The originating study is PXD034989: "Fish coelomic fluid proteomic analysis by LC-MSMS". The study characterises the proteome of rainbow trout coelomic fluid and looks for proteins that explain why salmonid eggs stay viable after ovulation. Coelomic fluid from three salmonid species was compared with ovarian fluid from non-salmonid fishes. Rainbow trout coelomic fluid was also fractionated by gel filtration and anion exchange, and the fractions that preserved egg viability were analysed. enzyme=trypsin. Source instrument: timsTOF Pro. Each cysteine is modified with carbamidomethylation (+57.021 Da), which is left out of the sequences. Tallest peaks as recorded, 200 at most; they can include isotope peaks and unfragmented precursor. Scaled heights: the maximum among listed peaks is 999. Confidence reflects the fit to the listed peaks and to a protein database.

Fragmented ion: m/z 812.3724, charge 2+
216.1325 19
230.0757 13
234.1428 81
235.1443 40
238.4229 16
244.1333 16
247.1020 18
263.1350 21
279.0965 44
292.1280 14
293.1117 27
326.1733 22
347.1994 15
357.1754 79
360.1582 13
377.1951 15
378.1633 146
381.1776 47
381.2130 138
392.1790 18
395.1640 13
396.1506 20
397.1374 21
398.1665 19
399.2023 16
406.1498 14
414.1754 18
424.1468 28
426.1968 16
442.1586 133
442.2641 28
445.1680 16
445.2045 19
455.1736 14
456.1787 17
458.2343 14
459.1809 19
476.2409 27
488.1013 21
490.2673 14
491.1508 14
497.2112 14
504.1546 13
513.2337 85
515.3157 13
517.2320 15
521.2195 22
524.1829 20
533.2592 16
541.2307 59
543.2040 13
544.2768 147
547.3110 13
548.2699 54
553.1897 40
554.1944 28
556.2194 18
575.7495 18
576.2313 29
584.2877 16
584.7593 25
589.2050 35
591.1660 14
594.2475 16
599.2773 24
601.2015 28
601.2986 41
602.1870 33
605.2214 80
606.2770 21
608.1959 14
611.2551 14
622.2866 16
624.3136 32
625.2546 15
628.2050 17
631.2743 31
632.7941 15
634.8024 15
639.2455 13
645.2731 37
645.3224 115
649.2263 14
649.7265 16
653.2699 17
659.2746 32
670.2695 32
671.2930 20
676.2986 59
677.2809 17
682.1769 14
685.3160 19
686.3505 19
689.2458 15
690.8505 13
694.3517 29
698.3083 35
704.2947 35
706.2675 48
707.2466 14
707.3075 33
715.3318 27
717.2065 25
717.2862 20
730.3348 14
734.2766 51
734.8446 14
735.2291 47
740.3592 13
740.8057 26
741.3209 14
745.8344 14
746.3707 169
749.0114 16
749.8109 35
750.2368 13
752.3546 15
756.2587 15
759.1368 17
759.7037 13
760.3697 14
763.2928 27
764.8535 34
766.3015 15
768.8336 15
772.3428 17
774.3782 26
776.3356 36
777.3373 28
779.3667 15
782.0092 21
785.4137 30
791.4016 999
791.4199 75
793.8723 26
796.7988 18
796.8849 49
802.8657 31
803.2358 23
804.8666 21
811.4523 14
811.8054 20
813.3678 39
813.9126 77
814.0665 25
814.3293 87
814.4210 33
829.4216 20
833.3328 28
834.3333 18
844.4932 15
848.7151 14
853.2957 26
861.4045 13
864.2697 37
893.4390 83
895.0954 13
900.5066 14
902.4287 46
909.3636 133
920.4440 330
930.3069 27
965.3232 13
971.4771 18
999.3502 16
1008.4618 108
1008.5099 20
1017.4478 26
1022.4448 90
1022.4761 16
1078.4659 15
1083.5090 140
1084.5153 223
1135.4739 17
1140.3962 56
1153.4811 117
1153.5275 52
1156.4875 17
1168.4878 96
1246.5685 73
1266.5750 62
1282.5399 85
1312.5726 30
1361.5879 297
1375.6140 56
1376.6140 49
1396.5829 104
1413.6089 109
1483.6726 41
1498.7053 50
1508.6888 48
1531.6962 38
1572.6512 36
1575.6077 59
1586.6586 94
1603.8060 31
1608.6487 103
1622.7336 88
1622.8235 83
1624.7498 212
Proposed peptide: VYDYYEPAFEATR
ID confidence: 99%
Modifications: none | Theoretical neutral mass: 1622.7253 Da | Precursor error: +3.1 ppm | Bonds covered: 8 of 12 | Order taken from the database: V1-Y2, A8-F9, A11-R13
Fragment annotation:
ion	m/z
b2	263.14
y3	347.20
b3-H2O	360.16
b3	378.16
internal-YDY	442.16
internal-EPAF	445.20
y4-H2O	458.23
y4	476.24
a4	513.23
y9-H2O 2+	533.26
b4	541.23
internal-YDYY	605.22
y5-NH3	606.28
a5	676.30
y6	694.35
b5	704.29
y7-NH3	774.38
y7	791.40
b6	833.33
b6 isotope	834.33
y8-H2O	902.43
y8	920.44
y9	1083.51
y10	1246.57
y11	1361.59